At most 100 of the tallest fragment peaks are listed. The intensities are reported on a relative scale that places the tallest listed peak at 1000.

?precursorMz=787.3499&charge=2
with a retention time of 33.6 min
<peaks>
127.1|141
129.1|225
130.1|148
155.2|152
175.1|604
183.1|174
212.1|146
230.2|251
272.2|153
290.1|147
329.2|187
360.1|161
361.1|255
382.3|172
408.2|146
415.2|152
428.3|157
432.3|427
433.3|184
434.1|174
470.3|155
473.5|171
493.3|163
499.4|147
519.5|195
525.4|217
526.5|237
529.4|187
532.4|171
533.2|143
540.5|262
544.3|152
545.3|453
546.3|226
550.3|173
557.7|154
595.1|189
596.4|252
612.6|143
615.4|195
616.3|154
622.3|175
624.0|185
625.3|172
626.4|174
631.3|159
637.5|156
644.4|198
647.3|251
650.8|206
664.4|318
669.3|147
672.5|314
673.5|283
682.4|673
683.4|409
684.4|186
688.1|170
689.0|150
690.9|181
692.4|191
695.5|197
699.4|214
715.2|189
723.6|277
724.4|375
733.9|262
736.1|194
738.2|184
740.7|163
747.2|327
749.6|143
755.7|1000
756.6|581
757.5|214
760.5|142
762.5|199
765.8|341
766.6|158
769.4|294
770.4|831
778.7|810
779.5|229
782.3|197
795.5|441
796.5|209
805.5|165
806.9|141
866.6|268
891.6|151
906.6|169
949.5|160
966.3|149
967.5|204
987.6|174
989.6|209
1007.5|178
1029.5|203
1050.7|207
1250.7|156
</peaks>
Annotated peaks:
- y1, 175.1
- y2, 290.1
- y3, 361.1
- y4, 432.3
- y5, 545.3
- y6, 682.4
- y7, 795.5
- y8, 866.6
- y9, 967.5
- y11(2+), 615.4
- b2, 230.2
- b9, 1029.5
- b2-H2O, 212.1
- prec-H2O(2+), 778.7
- y7 iso1, 796.5
Interpretation: NDDDM[+15.9949]TALHLAADR
Conf.: 99%
Mods: oxidation on M5; Elemental formula: C62H100N20O26S; Mass error: +0.9 ppm; Backbone bonds with an ion: 11 of 13; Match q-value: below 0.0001; Protein's organism: Toxoplasma gondii; Observed mass: 1572.685 Da

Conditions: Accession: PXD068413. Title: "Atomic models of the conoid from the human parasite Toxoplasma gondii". Sample: Toxoplasma gondii. Protein digestion was performed with trypsin. Run on Orbitrap Eclipse. The fragment scans are low resolution (about ±0.5 m/z).